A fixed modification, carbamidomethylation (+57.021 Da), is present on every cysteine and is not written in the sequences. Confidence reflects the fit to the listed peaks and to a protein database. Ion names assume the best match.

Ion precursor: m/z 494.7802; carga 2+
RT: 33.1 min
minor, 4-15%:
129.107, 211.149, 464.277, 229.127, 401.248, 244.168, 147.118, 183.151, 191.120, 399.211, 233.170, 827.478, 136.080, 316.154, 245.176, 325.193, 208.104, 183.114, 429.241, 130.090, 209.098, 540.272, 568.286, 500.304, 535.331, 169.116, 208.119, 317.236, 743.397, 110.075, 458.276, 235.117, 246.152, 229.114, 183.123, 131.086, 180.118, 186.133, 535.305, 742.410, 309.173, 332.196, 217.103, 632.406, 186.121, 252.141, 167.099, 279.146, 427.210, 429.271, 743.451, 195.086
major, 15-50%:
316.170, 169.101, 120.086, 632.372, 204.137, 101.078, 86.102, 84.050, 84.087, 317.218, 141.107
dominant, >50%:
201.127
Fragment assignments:
- y1-NH3, 130.090
- y1, 147.118
- y2-H2O, 186.121
- a2, 201.127
- y2, 204.137
- b2, 229.114
- internal PAF, 316.170
- y3, 317.218
- internal AFL, 332.196
- y4, 464.277
- y5, 535.331
- y6, 632.372
- y7-NH3, 743.397
Shortlist:
  DLQPAFLGK [confident, 99%]
Bond coverage: 7 of 8; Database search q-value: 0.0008; Source protein: Phosphopentomutase (deoB, P56195); Species: Helicobacter pylori; Observed mass: 987.546 Da

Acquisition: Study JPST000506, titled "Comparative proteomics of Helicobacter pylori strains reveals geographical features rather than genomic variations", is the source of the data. Recorded for this sample: organism: Helicobacter pylori. Cleaved with trypsin.